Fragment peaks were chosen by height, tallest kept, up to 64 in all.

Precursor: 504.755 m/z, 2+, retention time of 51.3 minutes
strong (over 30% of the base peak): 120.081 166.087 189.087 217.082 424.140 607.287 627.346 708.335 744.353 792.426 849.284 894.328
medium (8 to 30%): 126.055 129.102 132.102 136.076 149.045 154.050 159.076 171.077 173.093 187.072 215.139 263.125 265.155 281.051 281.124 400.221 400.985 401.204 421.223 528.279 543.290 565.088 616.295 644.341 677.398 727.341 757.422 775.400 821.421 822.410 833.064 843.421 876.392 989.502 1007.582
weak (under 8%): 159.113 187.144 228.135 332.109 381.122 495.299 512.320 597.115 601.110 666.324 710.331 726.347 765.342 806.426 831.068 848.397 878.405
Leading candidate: SEDGKVQVF
Estimated confidence: secure, 99%
Not ruled out: none
Molecular formula: C44H69N11O16; Cleavages seen: 5 of 8; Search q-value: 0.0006
Peak labels:
120.081 → imm(F)
166.087 → y1
189.087 → a2
217.082 → b2
265.155 → y2
332.109 → b3
400.221 → DGKV internal
616.295 → b6
677.398 → y6
726.347 → b7-18
744.353 → b7
775.400 → y7-17
792.426 → y7
843.421 → b8

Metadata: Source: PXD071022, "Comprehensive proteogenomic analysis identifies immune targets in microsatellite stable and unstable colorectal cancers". The sample under study is from Homo sapiens. Conditions of this sample: material: primary tumor tissue (colon); clinical group: colorectal adenocarcinoma; extract: HLA class I peptides (W6/32 immunoprecipitation). Protease: none. Data acquired on Orbitrap Ascend.